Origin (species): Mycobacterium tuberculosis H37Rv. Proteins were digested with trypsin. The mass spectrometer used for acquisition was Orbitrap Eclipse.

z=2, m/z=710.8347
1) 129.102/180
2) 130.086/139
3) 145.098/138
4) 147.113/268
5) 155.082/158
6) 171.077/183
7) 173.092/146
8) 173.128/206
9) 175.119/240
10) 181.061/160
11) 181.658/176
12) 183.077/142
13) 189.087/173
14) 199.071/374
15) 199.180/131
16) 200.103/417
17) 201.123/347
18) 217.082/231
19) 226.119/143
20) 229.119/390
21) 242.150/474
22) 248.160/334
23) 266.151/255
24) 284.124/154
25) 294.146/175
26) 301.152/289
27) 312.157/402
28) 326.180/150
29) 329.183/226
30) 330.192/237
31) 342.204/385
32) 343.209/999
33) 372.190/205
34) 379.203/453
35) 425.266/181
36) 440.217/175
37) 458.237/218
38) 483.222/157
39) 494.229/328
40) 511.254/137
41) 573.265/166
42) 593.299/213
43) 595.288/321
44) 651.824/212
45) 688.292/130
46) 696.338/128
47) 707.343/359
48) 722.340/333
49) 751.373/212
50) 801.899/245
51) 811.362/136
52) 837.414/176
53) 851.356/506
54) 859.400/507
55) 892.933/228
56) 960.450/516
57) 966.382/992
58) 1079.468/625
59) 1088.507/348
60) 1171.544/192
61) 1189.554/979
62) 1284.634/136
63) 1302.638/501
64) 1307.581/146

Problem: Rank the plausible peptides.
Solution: {"IDIIDYDDDPAR": "confident"}

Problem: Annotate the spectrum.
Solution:
343.21 y3
966.38 y8
1079.47 y9
851.36 y7
229.12 b2
342.20 b3
201.12 a2
175.12 y1
458.24 y4
573.27 y5
284.12 int DPA
326.18 y3-17
1307.58 y11
688.29 y6

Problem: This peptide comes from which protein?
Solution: Transcription termination/antitermination protein NusA (nusA, P9WIV3), residues 255 to 266.